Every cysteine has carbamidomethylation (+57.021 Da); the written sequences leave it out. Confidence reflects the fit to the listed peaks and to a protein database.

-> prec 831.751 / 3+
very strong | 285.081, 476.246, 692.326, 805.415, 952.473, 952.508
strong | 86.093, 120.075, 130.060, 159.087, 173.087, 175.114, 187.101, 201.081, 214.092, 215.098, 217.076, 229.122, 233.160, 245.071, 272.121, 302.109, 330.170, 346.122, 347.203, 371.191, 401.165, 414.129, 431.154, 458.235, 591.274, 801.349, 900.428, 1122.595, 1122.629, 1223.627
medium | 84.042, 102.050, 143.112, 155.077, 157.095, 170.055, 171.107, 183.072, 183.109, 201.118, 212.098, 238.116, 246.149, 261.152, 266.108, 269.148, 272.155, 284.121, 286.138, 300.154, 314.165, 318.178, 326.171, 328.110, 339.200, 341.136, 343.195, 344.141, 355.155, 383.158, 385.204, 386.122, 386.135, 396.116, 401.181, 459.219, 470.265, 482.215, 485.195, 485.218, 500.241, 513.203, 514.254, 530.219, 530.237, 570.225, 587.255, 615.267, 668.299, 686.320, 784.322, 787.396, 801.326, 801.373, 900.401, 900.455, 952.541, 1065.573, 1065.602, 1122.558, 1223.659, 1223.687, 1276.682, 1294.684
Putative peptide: WDEVGVDVVAEATGIFLTDETAR
Confidence: 0.99
PTMs: none | Cleavages seen: 17 of 22 | Neutral mass: 2492.231 Da
Identified fragments:
y4: 476.246
y6: 692.326
y8: 952.473
y7: 805.415
b2: 302.109
y10: 1122.595
b3: 431.154
int VGVD: 371.191
y5: 591.274
y3: 347.203
b7: 801.349
y4-H2O: 458.235
int LTD: 330.170
y11: 1223.627
int DEVG: 401.165
y9: 1065.573
b8: 900.401
b4: 530.219
y7-H2O: 787.396
int EVG: 286.138
b6: 686.320
int VAE: 300.154
y12: 1294.684
y4-NH3: 459.219
b6-H2O: 668.299
b5: 587.255

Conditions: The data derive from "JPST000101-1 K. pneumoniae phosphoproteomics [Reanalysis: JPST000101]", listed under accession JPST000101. Sample: Klebsiella pneumoniae. Sample conditions: extract: phosphopeptide enrichment. Cleavage enzyme: trypsin. The mass spectrometer used for acquisition was TripleTOF 5600.